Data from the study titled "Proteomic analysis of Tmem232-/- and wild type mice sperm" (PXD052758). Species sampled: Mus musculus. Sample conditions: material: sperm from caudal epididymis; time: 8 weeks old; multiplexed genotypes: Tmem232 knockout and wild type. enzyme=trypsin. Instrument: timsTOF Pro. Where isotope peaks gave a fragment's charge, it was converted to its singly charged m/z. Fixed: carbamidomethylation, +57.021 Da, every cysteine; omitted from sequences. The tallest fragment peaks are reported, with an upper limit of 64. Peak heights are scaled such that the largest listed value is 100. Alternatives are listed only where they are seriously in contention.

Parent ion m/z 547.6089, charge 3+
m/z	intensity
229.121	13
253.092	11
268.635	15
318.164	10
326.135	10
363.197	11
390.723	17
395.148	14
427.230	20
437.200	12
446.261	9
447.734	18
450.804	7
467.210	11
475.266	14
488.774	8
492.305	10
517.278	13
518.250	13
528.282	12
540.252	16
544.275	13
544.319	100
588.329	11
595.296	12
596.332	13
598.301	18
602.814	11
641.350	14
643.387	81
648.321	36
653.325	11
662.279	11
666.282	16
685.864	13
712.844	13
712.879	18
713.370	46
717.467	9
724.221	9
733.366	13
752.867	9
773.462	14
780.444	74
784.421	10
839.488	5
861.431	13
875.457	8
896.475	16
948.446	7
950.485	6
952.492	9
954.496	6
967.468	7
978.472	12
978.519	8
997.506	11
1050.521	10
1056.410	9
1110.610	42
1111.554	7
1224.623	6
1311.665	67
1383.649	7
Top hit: TDLSDLTDHVQQLR
Posterior probability: 90%
Modified residues: none
Calculated monoisotopic mass: 1639.8166 Da
Error: -7.1 ppm
Intensity explained: 35%
Cleavages seen: 6 of 13
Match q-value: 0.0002
Protein's organism: Mus musculus
Measured neutral mass: 1639.805 Da
Order not fixed by the main ion series: T1-D2, D5-D8, Q11-R14
Fragment annotation:
544.32 → y4
643.39 → y5
780.44 → y6
1311.67 → y11
712.88 → y12^2
390.72 → y6^2
540.25 → b10-18^2
978.52 → y8-18
1224.62 → y10